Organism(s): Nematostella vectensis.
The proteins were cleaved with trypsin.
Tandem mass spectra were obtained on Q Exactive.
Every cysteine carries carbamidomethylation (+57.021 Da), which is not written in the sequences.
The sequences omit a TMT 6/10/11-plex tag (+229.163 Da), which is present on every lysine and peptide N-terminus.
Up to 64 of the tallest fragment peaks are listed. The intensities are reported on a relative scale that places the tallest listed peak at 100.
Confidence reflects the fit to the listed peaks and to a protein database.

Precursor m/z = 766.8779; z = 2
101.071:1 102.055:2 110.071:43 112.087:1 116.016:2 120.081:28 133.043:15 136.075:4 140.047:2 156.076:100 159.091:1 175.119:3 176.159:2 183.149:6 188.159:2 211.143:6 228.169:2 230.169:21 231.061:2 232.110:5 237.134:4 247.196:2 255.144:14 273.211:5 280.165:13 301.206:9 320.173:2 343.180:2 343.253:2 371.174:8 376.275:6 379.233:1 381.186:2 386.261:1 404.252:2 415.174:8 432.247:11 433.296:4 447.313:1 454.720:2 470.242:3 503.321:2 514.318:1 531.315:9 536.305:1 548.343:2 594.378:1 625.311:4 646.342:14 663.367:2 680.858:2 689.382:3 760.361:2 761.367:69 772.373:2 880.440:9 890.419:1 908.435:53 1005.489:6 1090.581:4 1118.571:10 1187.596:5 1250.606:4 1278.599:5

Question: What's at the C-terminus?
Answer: Residue: histidine (H).

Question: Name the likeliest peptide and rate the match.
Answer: AMVDDFPLCVH (very strong, 99%)

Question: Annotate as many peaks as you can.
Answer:
immonium H: 110.071
immonium F: 120.081
immonium C(cam): 133.043
y1: 156.076
int. PL-CO: 183.149
int. PL: 211.143
cleaved tag: 230.169
int. DD: 231.061
y2-H2O: 237.134
y2: 255.144
a1: 273.211
b1: 301.206
int. PLC: 371.174
a2: 404.252
y3: 415.174
b2: 432.247
int. PLCV: 470.242
a3: 503.321
b3: 531.315
y5: 625.311
b4: 646.342
b5: 761.367
y6: 772.373
a6: 880.440
b6-H2O: 890.419
b6: 908.435
b7: 1005.489
a8: 1090.581
b8: 1118.571
a9: 1250.606
b9: 1278.599

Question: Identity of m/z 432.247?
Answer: The peak at m/z 432.247 comes from b2, that is, the first 2 residues (AM), charge 1+.

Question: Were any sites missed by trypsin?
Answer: None present.

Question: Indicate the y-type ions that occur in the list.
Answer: y1, y2, y3, y5 and y6.

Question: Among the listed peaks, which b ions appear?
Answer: b1, b2, b3, b4, b5, b6, b7, b8 and b9.